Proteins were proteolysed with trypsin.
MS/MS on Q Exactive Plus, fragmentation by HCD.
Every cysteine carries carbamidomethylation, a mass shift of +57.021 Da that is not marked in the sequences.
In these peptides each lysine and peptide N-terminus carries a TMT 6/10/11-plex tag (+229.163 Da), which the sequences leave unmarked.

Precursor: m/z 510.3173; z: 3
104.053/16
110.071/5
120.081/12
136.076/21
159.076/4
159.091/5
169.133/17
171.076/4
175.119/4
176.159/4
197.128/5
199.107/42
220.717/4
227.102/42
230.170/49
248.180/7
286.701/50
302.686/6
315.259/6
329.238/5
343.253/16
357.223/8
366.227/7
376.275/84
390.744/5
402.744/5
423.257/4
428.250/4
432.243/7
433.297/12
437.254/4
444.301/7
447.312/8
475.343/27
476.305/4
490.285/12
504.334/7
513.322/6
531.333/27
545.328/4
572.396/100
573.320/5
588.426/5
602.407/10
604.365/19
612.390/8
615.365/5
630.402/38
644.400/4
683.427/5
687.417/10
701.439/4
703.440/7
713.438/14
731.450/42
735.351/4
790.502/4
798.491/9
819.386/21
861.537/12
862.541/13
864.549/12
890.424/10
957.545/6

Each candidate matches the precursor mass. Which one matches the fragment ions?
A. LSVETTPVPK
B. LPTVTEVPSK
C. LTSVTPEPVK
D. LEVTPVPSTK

LTSVTPEPVK (C).

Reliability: 99%
Fragment annotation: 169.133 (internal PV-28) | 197.128 (internal PV) | 199.107 (internal TP) | 227.102 (internal PE) | 230.170 (cleaved tag) | 286.701 (y3^2) | 315.259 (a1) | 343.253 (b1) | 376.275 (y1) | 390.744 (y5-18^2) | 444.301 (b2) | 475.343 (y2) | 513.322 (b3-18) | 531.333 (b3) | 572.396 (y3) | 602.407 (a4) | 612.390 (b4-18) | 630.402 (b4) | 683.427 (y4-18) | 701.439 (y4) | 713.438 (b5-18) | 731.450 (b5) | 798.491 (y5) | 957.545 (b7)